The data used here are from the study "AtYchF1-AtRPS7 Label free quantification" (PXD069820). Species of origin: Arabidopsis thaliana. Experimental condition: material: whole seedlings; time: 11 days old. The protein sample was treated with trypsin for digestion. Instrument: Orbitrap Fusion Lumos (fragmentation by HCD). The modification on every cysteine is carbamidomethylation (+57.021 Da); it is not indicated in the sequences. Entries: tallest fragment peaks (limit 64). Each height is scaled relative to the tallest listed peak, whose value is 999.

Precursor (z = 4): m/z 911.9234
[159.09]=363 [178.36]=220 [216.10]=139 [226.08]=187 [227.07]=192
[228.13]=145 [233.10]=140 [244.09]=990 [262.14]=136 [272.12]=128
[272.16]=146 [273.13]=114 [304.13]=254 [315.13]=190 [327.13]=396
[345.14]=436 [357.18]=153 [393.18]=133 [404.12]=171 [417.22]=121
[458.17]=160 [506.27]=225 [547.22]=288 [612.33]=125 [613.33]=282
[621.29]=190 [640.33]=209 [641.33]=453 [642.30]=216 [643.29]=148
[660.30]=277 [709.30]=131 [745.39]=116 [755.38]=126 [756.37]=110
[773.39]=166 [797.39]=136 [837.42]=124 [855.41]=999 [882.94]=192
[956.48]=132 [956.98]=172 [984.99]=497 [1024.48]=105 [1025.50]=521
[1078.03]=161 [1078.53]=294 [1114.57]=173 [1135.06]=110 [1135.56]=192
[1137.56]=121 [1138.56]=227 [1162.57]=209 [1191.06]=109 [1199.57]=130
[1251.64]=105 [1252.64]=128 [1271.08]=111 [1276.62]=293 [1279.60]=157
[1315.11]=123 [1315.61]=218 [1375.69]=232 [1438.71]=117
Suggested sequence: DQTMALINEACENWGFFEIVNHGLPHDLMDK 0.99
Chemical formula: C160H238N42O50S3
Calculated monoisotopic mass: 3643.6534 Da
Mass error: +3.0 ppm
Explained intensity: 77%
Bond coverage: 22 of 30
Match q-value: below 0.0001
Measured neutral mass: 3643.664 Da
Order taken from the database: D1-Q2, M4-A5, N8-E9, F17-I19, G23-L24, P25-H26, D30-K31
Ions assigned: y_2 262.14 | y_3 393.18 | y_4 506.27 | y_5 621.29 | y_7 855.41 | y_9 1025.50 | y_10 1162.57 | y_11 1276.62 | y_12 1375.69 | y_15^2 882.94 | y_16^2 956.48 | y_17^2 984.99 | y_18^2 1078.03 | y_19^2 1135.06 | y_20^2 1199.57 | y_21^2 1279.60 | y_22^2 1315.11 | b_2 244.09 | b_3 345.14 | b_5 547.22 | b_6 660.30 | b_7 773.39 | y_20-NH3^2 1191.06 | y_21-NH3^2 1271.08 | b_2-H2O 226.08 | b_2-NH3 227.07 | b_3-H2O 327.13 | b_4-H2O 458.17 | b_6-H2O 642.30 | b_7-H2O 755.38 | a_2 216.10 | a_7 745.39 | int(IN) 228.13 | int(TM) 233.10 | int(TMA) 304.13 | int(NEA) 315.13 | int(INE) 357.18 | int(CEN) 404.12 | int(TMAL) 417.22 | int(PHDLMD) 709.30 | imm. W 159.09 | y_16^2 13C 956.98 | y_18^2 13C 1078.53 | y_19^2 13C 1135.56 | y_22^2 13C 1315.61